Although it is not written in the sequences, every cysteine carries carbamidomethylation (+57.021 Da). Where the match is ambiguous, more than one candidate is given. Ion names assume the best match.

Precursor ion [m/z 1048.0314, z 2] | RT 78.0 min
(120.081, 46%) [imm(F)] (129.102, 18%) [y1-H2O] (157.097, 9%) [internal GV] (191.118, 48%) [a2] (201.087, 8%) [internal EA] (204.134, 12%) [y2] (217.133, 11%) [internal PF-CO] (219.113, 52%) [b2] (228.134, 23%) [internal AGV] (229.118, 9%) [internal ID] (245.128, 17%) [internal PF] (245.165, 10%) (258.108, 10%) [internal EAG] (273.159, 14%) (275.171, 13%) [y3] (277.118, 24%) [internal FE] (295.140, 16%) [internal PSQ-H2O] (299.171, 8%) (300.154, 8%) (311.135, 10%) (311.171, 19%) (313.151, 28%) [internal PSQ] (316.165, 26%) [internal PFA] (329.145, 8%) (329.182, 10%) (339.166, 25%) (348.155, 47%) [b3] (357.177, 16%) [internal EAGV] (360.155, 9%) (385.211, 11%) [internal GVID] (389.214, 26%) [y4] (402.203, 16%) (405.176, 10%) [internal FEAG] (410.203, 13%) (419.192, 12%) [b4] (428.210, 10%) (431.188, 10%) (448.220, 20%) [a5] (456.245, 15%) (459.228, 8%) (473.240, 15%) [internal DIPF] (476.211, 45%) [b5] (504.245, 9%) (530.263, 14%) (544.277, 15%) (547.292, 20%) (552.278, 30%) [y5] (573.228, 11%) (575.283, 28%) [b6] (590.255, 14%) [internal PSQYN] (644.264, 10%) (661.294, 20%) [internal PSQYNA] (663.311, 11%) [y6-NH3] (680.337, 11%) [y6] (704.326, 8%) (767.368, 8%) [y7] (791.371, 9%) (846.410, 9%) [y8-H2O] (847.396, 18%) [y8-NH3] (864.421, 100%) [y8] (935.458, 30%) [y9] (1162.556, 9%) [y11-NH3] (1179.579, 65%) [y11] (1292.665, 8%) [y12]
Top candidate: AFEAGVIDIPFAPSQYNAGK
Confidence: confident
Other candidates: none in contention
Modified residues: none; Precursor error: +2.9 ppm; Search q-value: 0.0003; Order not shown by the fragments: A1-F2, I7-D8, P10-F11, G19-K20

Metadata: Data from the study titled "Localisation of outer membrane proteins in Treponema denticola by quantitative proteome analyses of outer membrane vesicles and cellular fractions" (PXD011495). Sample from Treponema denticola ATCC 35405. Sample details: strain: ATCC 35405. The enzyme used for digestion was trypsin. Recorded with HCD fragmentation (instrument: Q Exactive).